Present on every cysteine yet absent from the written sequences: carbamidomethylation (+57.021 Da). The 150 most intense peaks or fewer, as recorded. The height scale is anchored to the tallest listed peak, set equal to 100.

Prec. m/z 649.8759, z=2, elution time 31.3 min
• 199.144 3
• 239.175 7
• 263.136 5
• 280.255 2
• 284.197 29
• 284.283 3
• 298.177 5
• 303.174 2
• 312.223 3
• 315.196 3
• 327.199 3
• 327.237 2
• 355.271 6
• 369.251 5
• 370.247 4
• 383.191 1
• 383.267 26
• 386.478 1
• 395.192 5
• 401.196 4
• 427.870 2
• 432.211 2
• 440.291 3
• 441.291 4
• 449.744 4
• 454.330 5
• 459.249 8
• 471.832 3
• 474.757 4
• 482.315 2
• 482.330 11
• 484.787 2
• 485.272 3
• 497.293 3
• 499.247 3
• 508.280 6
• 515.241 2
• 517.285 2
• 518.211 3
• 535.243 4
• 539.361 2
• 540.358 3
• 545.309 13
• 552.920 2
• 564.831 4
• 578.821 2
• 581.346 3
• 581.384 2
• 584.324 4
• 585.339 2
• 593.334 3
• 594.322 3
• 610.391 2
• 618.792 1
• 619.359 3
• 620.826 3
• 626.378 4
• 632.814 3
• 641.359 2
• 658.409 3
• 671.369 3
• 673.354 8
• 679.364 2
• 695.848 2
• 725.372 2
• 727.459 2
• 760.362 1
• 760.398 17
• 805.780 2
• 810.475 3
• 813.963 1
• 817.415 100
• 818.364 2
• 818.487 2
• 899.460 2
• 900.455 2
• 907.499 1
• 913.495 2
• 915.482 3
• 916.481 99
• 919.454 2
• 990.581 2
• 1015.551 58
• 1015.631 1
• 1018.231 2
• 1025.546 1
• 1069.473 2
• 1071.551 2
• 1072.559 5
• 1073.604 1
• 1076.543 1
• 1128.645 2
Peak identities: 817.415 = y8; 916.481 = y9; 1015.551 = y10; 284.197 = b3; 383.267 = b4; 760.398 = y7; 545.309 = y5; 482.330 = b5; 673.354 = y6; 355.271 = a4; 508.280 = y10^2; 369.251 = IVVG internal; 626.378 = b7; 564.831 = y11^2; 449.744 = y9-H2O^2; 199.144 = VV internal; 539.361 = b6; 1128.645 = y11; 303.174 = y3; 899.460 = y9-NH3; 641.359 = prec-NH3^2
Match: AVIVVGSQIEGAR
Confidence: almost certain
Modifications: none
Molecular formula: C56H99N17O18
Calculated mass: 1297.7354 Da
Precursor error: +1.4 ppm
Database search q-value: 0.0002
Organism: Caulobacter vibrioides
Peptide ends: one end was not made by the enzyme

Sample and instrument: The sample was prepared from Caulobacter vibrioides NA1000. The digest was prepared with trypsin. Data were collected on timsTOF Pro.